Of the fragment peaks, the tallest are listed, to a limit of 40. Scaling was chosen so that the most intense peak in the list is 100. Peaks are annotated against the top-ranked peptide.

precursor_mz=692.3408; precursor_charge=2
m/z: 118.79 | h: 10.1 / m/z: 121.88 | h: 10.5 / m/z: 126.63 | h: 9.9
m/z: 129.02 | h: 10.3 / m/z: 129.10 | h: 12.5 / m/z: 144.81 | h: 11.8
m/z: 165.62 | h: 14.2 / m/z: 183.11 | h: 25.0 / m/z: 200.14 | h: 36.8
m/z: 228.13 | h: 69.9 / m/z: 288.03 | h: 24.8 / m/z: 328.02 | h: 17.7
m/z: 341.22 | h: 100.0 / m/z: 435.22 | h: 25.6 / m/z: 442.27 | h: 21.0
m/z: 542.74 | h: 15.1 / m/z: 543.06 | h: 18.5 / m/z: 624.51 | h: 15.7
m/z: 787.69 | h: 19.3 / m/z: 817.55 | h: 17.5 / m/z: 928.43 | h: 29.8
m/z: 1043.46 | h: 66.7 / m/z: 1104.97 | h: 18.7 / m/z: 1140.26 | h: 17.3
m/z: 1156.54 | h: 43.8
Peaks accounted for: 129.10: y1-H2O, 200.14: a2, 228.13: b2, 341.22: b3, 442.27: y4, 928.43: y8, 1043.46: b9, 1156.54: y10
Candidate: LNIDENQDTPPK
Match confidence: 0.90
Lower-ranked matches: none
Modifications: none; Molecular formula: C58H94N16O23; Share of listed intensity explained: 57%; Bonds covered: 5 of 11

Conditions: The proteins were cleaved with trypsin.